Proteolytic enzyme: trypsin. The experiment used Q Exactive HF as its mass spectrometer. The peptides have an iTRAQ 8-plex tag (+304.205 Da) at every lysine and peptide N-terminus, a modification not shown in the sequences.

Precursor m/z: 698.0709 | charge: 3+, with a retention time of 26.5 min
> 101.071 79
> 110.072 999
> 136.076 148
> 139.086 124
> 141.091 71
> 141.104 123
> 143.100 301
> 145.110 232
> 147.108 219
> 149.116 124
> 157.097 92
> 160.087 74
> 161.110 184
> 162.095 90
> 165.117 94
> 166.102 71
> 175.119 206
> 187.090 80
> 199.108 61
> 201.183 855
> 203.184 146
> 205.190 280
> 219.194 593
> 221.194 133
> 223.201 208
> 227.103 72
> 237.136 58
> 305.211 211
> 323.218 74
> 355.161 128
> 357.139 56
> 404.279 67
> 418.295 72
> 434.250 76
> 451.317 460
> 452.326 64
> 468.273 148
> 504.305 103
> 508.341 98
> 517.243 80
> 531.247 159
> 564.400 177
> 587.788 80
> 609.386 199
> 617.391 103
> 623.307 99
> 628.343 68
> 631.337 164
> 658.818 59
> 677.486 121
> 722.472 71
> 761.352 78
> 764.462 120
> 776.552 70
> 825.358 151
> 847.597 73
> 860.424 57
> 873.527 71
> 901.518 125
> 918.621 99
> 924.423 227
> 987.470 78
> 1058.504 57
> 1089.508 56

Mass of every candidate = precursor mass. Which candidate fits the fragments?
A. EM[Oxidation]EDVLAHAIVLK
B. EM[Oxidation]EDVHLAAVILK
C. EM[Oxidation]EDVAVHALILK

Selected: B, EM[Oxidation]EDVHLAAVILK.

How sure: 0.99
Peak assignments: [(110.07, "imm(H)"), (451.32, "y_1"), (924.42, "b_5"), (305.21, "whole tag"), (564.40, "y_2"), (531.25, "b_6^2"), (825.36, "b_4"), (677.49, "y_3"), (623.31, "b_8^2"), (918.62, "y_6"), (587.79, "b_7^2"), (434.25, "b_1"), (847.60, "y_5"), (776.55, "y_4"), (658.82, "b_9^2"), (860.42, "b_5-64")]